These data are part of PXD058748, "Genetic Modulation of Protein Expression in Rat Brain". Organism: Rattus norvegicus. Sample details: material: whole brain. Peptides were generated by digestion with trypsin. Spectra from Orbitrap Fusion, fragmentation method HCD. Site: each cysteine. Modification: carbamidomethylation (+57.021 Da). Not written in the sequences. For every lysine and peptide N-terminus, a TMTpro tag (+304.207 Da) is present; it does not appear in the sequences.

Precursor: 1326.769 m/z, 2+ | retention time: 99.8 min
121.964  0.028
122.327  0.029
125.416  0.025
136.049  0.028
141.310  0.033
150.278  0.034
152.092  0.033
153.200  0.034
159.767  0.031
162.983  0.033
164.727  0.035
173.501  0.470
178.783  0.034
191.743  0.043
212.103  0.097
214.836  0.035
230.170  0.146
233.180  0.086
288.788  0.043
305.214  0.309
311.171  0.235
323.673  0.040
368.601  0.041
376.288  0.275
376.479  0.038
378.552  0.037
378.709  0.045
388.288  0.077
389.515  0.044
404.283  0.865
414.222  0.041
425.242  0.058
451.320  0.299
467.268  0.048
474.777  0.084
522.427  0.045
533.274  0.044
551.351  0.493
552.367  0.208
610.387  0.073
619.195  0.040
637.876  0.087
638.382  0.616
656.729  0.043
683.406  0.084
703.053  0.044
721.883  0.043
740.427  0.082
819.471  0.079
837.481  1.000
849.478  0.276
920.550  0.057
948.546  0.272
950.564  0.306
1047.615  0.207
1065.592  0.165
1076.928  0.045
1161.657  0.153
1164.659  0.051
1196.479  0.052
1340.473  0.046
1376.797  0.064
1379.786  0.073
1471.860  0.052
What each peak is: 837.48 = y5, 404.28 = b1, 638.38 = b3, 551.35 = b2, 305.21 = tag ion, 950.56 = y6, 451.32 = y1, 849.48 = b5, 376.29 = a1, 948.55 = b6, 311.17 = internal-PNV, 552.37 = y2, 1047.62 = b7, 1065.59 = y7, 1161.66 = b8, 212.10 = internal-PN, 683.41 = y3, 740.43 = y4, 819.47 = y5-H2O, 610.39 = a3, 425.24 = internal-VDLP, 920.55 = a6, 1164.66 = y8
Peptide: VFSPNVVNLTLVDLPGMTK
Probability: 0.99
Modified residues: only the fixed ones
Share of listed intensity explained: 73%
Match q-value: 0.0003
From protein: Dynamin-1-like protein (Dnm1l, O35303)
Protein positions: 147-165
Taxon: Rattus norvegicus
Observed mass: 2651.523 Da
Order not shown by the fragments: P4-N5, L9-L11